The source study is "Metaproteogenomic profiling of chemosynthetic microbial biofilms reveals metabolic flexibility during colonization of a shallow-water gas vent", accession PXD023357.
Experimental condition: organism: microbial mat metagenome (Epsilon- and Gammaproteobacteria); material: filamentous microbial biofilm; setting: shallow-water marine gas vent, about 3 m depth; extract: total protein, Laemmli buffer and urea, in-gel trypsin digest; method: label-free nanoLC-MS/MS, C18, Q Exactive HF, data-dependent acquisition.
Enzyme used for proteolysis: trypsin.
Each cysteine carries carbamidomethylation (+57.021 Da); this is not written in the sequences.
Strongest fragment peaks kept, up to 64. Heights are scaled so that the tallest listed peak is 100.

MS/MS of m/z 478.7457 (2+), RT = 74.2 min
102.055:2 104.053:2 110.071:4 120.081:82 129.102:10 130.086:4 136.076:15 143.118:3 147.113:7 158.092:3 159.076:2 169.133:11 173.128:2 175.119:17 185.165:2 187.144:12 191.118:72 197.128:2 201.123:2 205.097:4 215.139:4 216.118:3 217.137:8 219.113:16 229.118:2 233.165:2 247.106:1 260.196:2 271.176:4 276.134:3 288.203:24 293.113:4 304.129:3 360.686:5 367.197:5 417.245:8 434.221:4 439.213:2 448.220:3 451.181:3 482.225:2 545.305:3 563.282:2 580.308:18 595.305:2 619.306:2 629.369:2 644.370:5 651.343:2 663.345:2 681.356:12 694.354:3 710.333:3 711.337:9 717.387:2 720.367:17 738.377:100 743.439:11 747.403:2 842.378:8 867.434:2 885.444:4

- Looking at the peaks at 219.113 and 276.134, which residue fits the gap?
  A difference of 57.021 is observed; it matches glycine (G), residue mass 57.021.

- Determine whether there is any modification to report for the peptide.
  None to report.

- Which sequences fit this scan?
  AFGTYEIR (0.99)

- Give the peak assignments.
  738.38: y6
120.08: Imm-F
191.12: a2
288.20: y2
580.31: y4
720.37: y6-H2O
175.12: y1
219.11: b2
136.08: Imm-Y
681.36: y5
417.25: y3
360.69: y6-H2O++
885.44: y7
434.22: y7-H2O++
293.11: int. YE
205.10: int. FG
271.18: y2-NH3
276.13: b3
451.18: int. GTYE
158.09: y1-NH3
867.43: y7-H2O
102.06: Imm-E
563.28: y4-NH3
663.35: y5-H2O
159.08: int. GT

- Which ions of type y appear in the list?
  y1, y2, y3, y4, y5, y6 and y7.

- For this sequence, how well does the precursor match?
  The calculated m/z is 478.7454, so the error is +0.5 ppm.